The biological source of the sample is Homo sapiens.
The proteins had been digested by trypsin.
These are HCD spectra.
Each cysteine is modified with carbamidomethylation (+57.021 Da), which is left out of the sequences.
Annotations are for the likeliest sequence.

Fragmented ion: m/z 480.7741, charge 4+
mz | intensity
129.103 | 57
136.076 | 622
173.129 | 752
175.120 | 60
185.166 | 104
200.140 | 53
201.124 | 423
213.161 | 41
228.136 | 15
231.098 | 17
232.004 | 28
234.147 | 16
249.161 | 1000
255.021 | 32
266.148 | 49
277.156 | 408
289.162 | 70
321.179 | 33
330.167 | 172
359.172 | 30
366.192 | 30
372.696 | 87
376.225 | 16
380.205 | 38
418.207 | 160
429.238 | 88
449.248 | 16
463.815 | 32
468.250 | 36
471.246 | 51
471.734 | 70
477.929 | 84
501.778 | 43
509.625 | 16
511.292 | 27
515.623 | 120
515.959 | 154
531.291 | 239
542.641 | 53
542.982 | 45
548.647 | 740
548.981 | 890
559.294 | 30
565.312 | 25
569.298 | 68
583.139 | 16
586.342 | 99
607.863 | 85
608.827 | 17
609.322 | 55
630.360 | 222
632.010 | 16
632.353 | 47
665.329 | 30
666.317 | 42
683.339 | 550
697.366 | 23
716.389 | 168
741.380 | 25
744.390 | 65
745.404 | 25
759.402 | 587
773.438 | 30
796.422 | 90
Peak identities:
y1: 175.12
y7++: 501.78
y8++: 559.29
y9++: 608.83
y11++: 716.39
y11+++: 477.93
y12+++: 515.62
y13+++: 548.65
y14+++: 586.34
b2: 277.16
b3: 376.23
a2: 249.16
imm. Y: 136.08
y12+++ 13C: 515.96
y13+++ 13C: 548.98
Peptide call: YIVISKVDEEERKRR
Match confidence: very strong, 99%
Other contenders: none close
Modified residues: none
Monoisotopic mass: 1919.0589 Da
Intensity explained: 48%
Cleavages seen: 8 of 14
From protein: Poly(A)-specific ribonuclease PARN (PARN, O95453)
Residues: 238-252
Stretches of unproven order: S5-K6, E9-R14